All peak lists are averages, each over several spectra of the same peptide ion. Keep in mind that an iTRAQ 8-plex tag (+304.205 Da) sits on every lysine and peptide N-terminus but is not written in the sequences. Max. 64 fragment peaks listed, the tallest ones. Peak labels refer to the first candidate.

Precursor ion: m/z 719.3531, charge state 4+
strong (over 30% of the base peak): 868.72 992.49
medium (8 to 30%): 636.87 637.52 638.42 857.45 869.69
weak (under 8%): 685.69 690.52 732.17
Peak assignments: 637.52 y2 +WK, 732.17 y9 2+, 868.72 y11 2+ +WS, 992.49 b7
Potential peptides:
* SMDDPAAFWSDIASEFYWK 90%
Mods: only the fixed ones
Monoisotopic mass: 2873.3832 Da
Share of listed intensity explained: 72%
Backbone bonds with an ion: 4 of 18
Protein match: Acetyl-coenzyme A synthetase, chloroplastic/glyoxysomal (ACS, B9DGD6)
Location: 117-135
Residues the ladder does not order: S1-A7, W9-S10, D11-Y17, W18-K19

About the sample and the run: The sample was sourced from Arabidopsis thaliana. These are CID spectra. MS2 resolution: low (0.5 m/z tolerance).